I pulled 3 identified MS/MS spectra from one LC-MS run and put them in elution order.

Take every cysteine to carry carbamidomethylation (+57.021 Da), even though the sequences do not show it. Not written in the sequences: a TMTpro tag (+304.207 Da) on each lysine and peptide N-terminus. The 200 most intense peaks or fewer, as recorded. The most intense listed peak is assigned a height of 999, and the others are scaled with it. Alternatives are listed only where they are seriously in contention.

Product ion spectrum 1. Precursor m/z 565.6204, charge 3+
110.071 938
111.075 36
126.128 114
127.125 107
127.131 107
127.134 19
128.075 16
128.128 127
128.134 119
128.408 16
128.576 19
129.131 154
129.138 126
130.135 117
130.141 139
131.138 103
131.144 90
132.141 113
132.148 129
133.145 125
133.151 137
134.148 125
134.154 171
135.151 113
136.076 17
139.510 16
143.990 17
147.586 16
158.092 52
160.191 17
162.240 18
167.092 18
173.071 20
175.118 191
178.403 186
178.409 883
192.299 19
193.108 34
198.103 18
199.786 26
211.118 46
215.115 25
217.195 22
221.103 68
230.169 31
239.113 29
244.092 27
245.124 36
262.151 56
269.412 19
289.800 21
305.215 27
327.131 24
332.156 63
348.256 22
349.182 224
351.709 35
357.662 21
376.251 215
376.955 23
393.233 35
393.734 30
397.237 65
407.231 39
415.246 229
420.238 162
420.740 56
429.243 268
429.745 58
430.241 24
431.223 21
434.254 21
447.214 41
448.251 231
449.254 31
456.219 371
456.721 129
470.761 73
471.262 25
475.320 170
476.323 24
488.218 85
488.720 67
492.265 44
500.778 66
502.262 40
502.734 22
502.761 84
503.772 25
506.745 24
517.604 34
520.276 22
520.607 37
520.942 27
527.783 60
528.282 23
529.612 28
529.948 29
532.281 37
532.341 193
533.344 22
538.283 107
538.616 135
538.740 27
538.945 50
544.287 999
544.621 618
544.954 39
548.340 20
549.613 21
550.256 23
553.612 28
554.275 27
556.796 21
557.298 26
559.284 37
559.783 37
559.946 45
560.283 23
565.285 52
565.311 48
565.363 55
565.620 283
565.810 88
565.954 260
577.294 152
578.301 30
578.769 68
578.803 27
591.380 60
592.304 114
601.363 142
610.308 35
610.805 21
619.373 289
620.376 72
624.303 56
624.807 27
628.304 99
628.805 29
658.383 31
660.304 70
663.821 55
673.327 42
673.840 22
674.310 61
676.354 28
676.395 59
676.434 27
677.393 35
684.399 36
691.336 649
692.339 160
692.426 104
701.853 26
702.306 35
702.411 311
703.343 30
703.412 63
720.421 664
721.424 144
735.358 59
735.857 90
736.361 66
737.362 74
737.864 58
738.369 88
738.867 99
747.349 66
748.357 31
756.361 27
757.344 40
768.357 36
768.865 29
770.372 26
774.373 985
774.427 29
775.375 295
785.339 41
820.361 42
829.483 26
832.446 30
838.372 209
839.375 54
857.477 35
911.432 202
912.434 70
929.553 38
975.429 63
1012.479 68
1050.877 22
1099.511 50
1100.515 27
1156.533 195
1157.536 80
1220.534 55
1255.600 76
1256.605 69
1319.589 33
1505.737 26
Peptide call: AVGSTHM[+15.9949]NEVSSR (confidence 99%)
Modifications: oxidation on M7
Calculated mass: 1693.8378 Da
Peaks accounted for: 110.071 = H immonium; 111.075 = H immonium 13C; 126.128 = tag reporter; 127.125 = tag reporter; 127.131 = tag reporter; 127.134 = tag reporter; 128.128 = tag reporter; 128.134 = tag reporter; 129.131 = tag reporter; 129.138 = tag reporter; 130.135 = tag reporter; 130.141 = tag reporter; 131.138 = tag reporter; 131.144 = tag reporter; 132.141 = tag reporter; 132.148 = tag reporter; 133.145 = tag reporter; 133.151 = tag reporter; 134.148 = tag reporter; 134.154 = tag reporter; 135.151 = tag reporter; 158.092 = y1-NH3; 175.118 = y1; 211.118 = internal TH-CO; 221.103 = internal TH-H2O; 239.113 = internal TH; 244.092 = internal NE; 245.124 = y2-NH3; 262.151 = y2; 305.215 = cleaved tag; 332.156 = y3-NH3; 348.256 = a1; 349.182 = y3; 376.251 = b1; 420.238 = b6-H2O^2; 420.740 = b6-H2O^2 13C; 429.243 = b6^2; 429.745 = b6^2 13C; 430.241 = y4-H2O; 431.223 = y4-NH3; 448.251 = y4; 449.254 = y4 13C; 456.219 = y8-CH4SO^2; 456.721 = y8-CH4SO^2 13C; 475.320 = b2; 476.323 = b2 13C; 488.218 = y8^2; 488.720 = y8^2 13C; 502.761 = b7^2; 506.745 = y9-CH4SO^2; 532.341 = b3; 533.344 = b3 13C; 538.740 = y9^2; 544.287 = precursor-CH4SO^3; 544.621 = precursor-CH4SO^3 13C; 544.954 = precursor-CH4SO^3 13C2; 559.284 = y5-H2O; 559.783 = b8^2; 559.946 = precursor-NH3^3; 560.283 = precursor-NH3^3 13C; 565.620 = precursor^3; 565.954 = precursor^3 13C; 577.294 = y5; 578.301 = y5 13C; 591.380 = a4; 601.363 = b4-H2O; 619.373 = b4; 620.376 = b4 13C; 624.303 = b9^2; 624.807 = b9^2 13C; 628.304 = y12-CH4SO^2; 628.805 = y12-CH4SO^2 13C; 660.304 = y12^2; 673.327 = y6-H2O; 673.840 = b10^2; 674.310 = y6-NH3; 691.336 = y6; 692.339 = y6 13C; 692.426 = a5; 702.411 = b5-H2O; 703.412 = b5-H2O 13C; 720.421 = b5; 721.424 = b5 13C; 774.373 = y7-CH4SO; 775.375 = y7-CH4SO 13C; 820.361 = y7-H2O; 829.483 = a6; 838.372 = y7; 839.375 = y7 13C; 857.477 = b6; 911.432 = y8-CH4SO; 912.434 = y8-CH4SO 13C; 975.429 = y8; 1012.479 = y9-CH4SO; 1099.511 = y10-CH4SO; 1100.515 = y10-CH4SO 13C; 1156.533 = y11-CH4SO; 1157.536 = y11-CH4SO 13C; 1220.534 = y11; 1255.600 = y12-CH4SO; 1256.605 = y12-CH4SO 13C; 1319.589 = y12

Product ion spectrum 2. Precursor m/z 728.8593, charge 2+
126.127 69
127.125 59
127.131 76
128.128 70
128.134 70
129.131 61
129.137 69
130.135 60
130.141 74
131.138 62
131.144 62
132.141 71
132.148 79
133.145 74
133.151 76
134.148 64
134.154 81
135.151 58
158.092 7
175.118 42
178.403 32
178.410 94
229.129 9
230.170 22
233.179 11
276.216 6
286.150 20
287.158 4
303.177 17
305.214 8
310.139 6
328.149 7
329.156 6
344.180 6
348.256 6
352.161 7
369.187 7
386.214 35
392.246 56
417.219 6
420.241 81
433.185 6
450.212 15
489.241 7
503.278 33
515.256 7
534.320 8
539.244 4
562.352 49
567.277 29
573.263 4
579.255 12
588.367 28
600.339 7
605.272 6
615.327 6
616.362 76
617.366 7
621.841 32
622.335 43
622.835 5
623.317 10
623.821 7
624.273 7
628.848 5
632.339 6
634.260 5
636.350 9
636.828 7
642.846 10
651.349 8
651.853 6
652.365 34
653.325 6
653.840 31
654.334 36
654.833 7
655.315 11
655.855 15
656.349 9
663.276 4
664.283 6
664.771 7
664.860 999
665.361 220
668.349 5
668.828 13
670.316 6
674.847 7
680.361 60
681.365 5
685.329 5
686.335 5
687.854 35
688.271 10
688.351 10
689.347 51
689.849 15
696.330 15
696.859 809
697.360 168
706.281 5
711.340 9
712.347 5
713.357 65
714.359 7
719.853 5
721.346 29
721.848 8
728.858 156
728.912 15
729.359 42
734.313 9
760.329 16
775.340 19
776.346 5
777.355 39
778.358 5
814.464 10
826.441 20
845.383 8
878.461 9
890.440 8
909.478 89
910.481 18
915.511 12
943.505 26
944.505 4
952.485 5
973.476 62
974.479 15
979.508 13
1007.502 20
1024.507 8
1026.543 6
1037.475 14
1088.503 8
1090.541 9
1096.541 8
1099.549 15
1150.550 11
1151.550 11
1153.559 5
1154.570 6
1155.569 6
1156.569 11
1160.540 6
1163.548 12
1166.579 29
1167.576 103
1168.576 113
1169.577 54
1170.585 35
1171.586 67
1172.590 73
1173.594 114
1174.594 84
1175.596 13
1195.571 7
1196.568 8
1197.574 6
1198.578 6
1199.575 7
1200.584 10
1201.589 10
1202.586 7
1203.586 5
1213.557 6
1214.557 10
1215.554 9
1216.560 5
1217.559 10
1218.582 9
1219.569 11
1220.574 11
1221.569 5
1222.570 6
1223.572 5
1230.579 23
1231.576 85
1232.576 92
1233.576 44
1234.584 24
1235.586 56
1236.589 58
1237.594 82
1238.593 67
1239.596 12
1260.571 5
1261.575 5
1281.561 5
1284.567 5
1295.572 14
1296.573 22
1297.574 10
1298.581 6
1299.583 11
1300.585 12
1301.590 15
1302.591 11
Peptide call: DM[+15.9949]IPTEM[+15.9949]QR (confidence 90%)
Modifications: oxidation on M2 and oxidation on M7
Calculated mass: 1455.7022 Da
Peaks accounted for: 126.127 = tag reporter; 127.125 = tag reporter; 127.131 = tag reporter; 128.128 = tag reporter; 128.134 = tag reporter; 129.131 = tag reporter; 129.137 = tag reporter; 130.135 = tag reporter; 130.141 = tag reporter; 131.138 = tag reporter; 131.144 = tag reporter; 132.141 = tag reporter; 132.148 = tag reporter; 133.145 = tag reporter; 133.151 = tag reporter; 134.148 = tag reporter; 134.154 = tag reporter; 135.151 = tag reporter; 158.092 = y1-NH3; 175.118 = y1; 286.150 = y2-NH3; 303.177 = y2; 305.214 = cleaved tag; 386.214 = y3-CH4SO; 392.246 = a1; 420.241 = b1; 433.185 = y3-NH3; 450.212 = y3; 503.278 = b2-CH4SO; 515.256 = y4-CH4SO; 567.277 = b2; 579.255 = y4; 616.362 = b3-CH4SO; 617.366 = b3-CH4SO 13C; 652.365 = a3; 663.276 = y5-NH3; 680.361 = b3; 681.365 = b3 13C; 696.859 = precursor-CH4SO^2; 697.360 = precursor-CH4SO^2 13C; 713.357 = y6-CH4SO; 714.359 = y6-CH4SO 13C; 719.853 = precursor-H2O^2; 728.858 = precursor^2; 729.359 = precursor^2 13C; 760.329 = y6-NH3; 777.355 = y6; 778.358 = y6 13C; 814.464 = b5-CH4SO; 826.441 = y7-CH4SO; 878.461 = b5; 890.440 = y7; 943.505 = b6-CH4SO; 944.505 = b6-CH4SO 13C; 973.476 = y8-CH4SO; 974.479 = y8-CH4SO 13C; 979.508 = a6; 1007.502 = b6; 1037.475 = y8; 1090.541 = b7-CH4SO

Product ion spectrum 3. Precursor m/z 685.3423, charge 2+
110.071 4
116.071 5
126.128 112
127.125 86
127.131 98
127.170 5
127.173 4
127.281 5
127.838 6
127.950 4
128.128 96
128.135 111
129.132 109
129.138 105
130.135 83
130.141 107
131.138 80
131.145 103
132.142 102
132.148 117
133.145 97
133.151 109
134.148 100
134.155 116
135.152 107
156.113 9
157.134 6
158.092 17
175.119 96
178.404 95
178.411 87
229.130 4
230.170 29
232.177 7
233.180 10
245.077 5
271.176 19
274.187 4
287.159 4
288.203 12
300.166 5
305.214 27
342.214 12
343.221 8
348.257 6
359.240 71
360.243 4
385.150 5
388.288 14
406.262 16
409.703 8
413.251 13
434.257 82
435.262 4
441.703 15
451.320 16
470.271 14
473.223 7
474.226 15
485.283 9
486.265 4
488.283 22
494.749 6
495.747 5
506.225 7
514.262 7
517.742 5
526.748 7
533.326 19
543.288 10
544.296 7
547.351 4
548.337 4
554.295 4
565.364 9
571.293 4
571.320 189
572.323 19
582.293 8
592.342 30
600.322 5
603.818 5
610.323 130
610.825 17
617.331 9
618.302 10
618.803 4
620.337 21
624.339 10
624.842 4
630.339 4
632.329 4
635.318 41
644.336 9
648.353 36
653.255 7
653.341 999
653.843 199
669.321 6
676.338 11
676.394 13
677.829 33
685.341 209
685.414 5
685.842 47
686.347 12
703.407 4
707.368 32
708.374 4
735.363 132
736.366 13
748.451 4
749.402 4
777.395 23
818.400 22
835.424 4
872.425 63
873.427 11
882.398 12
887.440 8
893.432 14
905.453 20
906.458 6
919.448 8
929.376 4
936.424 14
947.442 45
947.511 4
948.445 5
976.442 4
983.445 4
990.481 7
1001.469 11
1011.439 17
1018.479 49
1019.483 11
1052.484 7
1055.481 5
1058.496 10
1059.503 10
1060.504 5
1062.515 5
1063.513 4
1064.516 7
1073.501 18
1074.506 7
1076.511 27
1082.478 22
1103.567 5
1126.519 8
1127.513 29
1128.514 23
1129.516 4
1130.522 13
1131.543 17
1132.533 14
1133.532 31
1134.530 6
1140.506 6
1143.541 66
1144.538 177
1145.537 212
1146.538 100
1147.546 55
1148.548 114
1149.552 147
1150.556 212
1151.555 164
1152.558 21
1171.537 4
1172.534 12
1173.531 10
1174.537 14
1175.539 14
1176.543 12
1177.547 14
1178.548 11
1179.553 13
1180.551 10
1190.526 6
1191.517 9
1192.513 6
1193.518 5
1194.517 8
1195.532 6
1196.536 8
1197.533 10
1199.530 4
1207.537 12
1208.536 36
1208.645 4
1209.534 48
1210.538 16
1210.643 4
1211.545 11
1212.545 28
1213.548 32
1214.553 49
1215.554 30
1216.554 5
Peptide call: EWDM[+15.9949]EALR (confidence 99%)
Modifications: oxidation on M4
Calculated mass: 1368.6668 Da
Peaks accounted for: 126.128 = tag reporter; 127.125 = tag reporter; 127.131 = tag reporter; 128.128 = tag reporter; 128.135 = tag reporter; 129.132 = tag reporter; 129.138 = tag reporter; 130.135 = tag reporter; 130.141 = tag reporter; 131.138 = tag reporter; 131.145 = tag reporter; 132.142 = tag reporter; 132.148 = tag reporter; 133.145 = tag reporter; 133.151 = tag reporter; 134.148 = tag reporter; 134.155 = tag reporter; 135.152 = tag reporter; 158.092 = y1-NH3; 175.119 = y1; 271.176 = y2-NH3; 288.203 = y2; 305.214 = cleaved tag; 342.214 = y3-NH3; 359.240 = y3; 360.243 = y3 13C; 406.262 = a1; 434.257 = b1; 435.262 = b1 13C; 470.271 = y4-H2O; 488.283 = y4; 571.320 = y5-CH4SO; 572.323 = y5-CH4SO 13C; 592.342 = a2; 620.337 = b2; 635.318 = y5; 653.341 = precursor-CH4SO^2; 653.843 = precursor-CH4SO^2 13C; 676.338 = precursor-H2O^2; 685.341 = precursor^2; 685.842 = precursor^2 13C; 686.347 = y6-CH4SO; 707.368 = a3; 708.374 = a3 13C; 735.363 = b3; 736.366 = b3 13C; 818.400 = b4-CH4SO; 872.425 = y7-CH4SO; 873.427 = y7-CH4SO 13C; 882.398 = b4; 936.424 = y7; 947.442 = b5-CH4SO; 948.445 = b5-CH4SO 13C; 983.445 = a5; 1011.439 = b5; 1018.479 = b6-CH4SO; 1019.483 = b6-CH4SO 13C; 1082.478 = b6; 1177.547 = b7-H2O; 1178.548 = b7-H2O 13C; 1179.553 = b7-H2O 13C2; 1180.551 = b7-H2O 13C3

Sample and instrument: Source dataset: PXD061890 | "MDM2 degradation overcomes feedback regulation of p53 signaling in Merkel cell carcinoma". Species: Homo sapiens. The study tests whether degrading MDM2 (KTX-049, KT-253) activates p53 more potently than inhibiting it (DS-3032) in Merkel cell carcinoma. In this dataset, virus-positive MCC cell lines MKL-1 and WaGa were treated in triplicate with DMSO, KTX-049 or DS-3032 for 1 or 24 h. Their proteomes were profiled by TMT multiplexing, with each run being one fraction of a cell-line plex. Digested with trypsin. MS2 spectra: HCD, acquired on Orbitrap Fusion Lumos.